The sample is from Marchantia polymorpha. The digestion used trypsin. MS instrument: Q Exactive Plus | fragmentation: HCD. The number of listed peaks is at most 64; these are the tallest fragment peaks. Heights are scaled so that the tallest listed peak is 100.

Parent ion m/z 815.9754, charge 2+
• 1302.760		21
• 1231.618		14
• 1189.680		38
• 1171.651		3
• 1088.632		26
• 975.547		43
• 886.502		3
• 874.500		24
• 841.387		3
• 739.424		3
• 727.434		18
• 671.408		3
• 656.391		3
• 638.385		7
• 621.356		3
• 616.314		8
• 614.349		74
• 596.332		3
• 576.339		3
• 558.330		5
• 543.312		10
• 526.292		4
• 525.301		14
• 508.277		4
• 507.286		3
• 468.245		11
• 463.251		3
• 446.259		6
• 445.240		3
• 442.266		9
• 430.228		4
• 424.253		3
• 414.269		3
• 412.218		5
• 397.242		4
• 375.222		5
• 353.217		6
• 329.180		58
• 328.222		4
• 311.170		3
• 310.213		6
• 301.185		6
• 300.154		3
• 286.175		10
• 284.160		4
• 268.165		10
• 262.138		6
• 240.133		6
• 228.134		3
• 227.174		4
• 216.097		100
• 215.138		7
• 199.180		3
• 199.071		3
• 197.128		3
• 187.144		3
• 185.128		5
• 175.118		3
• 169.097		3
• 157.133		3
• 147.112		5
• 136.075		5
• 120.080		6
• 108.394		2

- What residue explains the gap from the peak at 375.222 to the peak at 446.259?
  That is a gap of 71.037, so it matches alanine (A) (residue mass 71.037).

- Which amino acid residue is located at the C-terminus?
  The residue is lysine (K).

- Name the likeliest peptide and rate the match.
  #1 TNILTLTFIPAALDK (near certain, 99%)

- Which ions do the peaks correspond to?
  120.080 imm(F), 147.112 y1, 157.133 int AL-CO, 169.097 int PA, 185.128 int AL, 187.144 int LT-CO, 197.128 int LT-H2O, 199.071 b2-NH3, 199.180 int IL-CO, 215.138 int LT, 216.097 b2, 227.174 int IL, 228.134 int NI, 240.133 int PAA, 262.138 y2, 300.154 int ALD, 301.185 a3, 310.213 int ILT-H2O, 311.170 b3-H2O, 328.222 int ILT, 329.180 b3, 353.217 int IPAA, 375.222 y3, 414.269 a4, 424.253 b4-H2O, 442.266 b4, 446.259 y4, 463.251 int TLTF, 468.245 int PAALD, 525.301 b5-H2O, 543.312 b5, 596.332 y6-H2O, 614.349 y6, 638.385 b6-H2O, 656.391 b6, 727.434 y7, 874.500 y8, 886.502 b8-H2O, 975.547 y9, 1088.632 y10, 1189.680 y11, 1302.760 y12

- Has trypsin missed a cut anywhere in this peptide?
  It has none.

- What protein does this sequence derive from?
  Protein kinase domain-containing protein (AXG93_406s1640, A0A176VEG7), residues 196 to 210; the same sequence is also encoded elsewhere (other genes: 1).

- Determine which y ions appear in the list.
  y1, y2, y3, y4, y6, y7, y8, y9, y10, y11 and y12.